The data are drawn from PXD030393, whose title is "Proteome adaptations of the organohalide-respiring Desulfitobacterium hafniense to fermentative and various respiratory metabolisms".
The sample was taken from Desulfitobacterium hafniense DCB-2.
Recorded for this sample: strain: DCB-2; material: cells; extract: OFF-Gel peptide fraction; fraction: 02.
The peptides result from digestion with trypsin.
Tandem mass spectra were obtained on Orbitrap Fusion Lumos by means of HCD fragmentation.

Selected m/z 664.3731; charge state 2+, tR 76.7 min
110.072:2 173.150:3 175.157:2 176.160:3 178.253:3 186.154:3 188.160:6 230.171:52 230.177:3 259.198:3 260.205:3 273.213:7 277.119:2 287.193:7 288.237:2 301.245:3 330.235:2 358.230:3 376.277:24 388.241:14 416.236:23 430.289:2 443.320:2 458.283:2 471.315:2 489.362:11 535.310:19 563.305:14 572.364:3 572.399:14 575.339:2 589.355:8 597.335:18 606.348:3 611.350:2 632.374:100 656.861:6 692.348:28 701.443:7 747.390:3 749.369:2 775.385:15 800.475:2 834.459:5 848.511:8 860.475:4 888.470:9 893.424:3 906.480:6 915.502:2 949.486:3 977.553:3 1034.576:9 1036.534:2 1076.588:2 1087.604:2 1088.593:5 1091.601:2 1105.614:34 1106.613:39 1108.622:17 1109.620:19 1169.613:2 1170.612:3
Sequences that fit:
1) [TMT6plex]-GEFEM[Oxidation]LK[TMT6plex]	99%
Mods: a TMT 6/10/11-plex tag on the N-terminus, oxidation on M5 and a TMT 6/10/11-plex tag on K7; Elemental formula: C54[13C]8H100N10[15N]2O17S; Calculated monoisotopic mass: 1326.7259 Da; Precursor mass error: +4.3 ppm; Explained intensity: 57%; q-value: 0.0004; Protein: Uncharacterized protein (Dhaf_0672, B8FVV1); Position in protein: 546-552; Precursor neutral mass: 1326.732 Da
Annotation:
* 376.277 = y1 +K[TMT6plex]
* 489.362 = y2 +L
* 287.193 = b1 +[TMT6plex]-G
* 416.236 = b2 +E
* 563.305 = b3 +F
* 692.348 = b4 +E
* 572.399 = y3-CH4SO
* 701.443 = y4-CH4SO
* 848.511 = y5-CH4SO
* 977.553 = y6-CH4SO
* 775.385 = b5-CH4SO
* 888.470 = b6-CH4SO
* 259.198 = a1
* 388.241 = a2
* 535.310 = a3
* 632.374 = precursor-CH4SO²⁺
* 230.171 = whole tag